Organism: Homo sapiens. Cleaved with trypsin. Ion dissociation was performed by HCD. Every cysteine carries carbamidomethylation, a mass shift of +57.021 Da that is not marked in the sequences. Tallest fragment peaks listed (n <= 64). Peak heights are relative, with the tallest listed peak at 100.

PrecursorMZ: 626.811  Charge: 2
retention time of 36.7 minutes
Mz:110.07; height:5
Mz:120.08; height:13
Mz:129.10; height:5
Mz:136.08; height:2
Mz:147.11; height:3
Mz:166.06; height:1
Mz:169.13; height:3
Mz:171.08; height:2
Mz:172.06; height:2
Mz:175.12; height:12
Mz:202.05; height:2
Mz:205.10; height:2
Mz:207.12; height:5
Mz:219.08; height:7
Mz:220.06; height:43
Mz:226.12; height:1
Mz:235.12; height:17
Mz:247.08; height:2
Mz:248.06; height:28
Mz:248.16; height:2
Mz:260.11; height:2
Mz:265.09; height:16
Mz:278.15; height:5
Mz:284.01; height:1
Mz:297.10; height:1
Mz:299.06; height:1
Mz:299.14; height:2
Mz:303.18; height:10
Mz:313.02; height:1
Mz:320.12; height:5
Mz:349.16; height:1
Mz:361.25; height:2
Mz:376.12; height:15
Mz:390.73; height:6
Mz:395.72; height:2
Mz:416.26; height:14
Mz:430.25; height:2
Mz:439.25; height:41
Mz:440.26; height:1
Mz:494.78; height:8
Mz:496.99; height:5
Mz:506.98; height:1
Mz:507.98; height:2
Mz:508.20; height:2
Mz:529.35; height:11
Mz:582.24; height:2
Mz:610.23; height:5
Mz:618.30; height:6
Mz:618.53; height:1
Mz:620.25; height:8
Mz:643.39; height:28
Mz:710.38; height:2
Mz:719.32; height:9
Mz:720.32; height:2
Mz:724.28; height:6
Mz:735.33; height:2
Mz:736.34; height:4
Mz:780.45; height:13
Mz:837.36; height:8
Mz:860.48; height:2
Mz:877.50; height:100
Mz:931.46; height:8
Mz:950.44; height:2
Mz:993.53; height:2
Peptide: DMQ[Deamidated]PHNILQR
ID confidence: near certain, 99%
PTMs: deamidation on Q3; Chemical formula: C52H85N17O17S; Theoretical neutral mass: 1251.6030 Da; Intensity explained: 61%; Bonds covered: 8 of 9; Protein match: Nuclear receptor-interacting protein 3 (NRIP3, Q9NQ35); Residues: 57-66; Species: Homo sapiens
Annotation: 175.12 = y1 | 303.18 = y2 | 416.26 = y3 | 529.35 = y4 | 643.39 = y5 | 780.45 = y6 | 390.73 = y6++ | 877.50 = y7 | 439.25 = y7++ | 247.08 = b2 | 376.12 = b3 | 610.23 = b5 | 724.28 = b6 | 837.36 = b7 | 950.44 = b8 | 860.48 = y7-NH3 | 297.10 = b5-NH3++ | 219.08 = a2 | 582.24 = a5 | 618.30 = precursor-NH3++ | 207.12 = int. PH-CO | 235.12 = int. PH | 349.16 = int. PHN | 110.07 = imm. H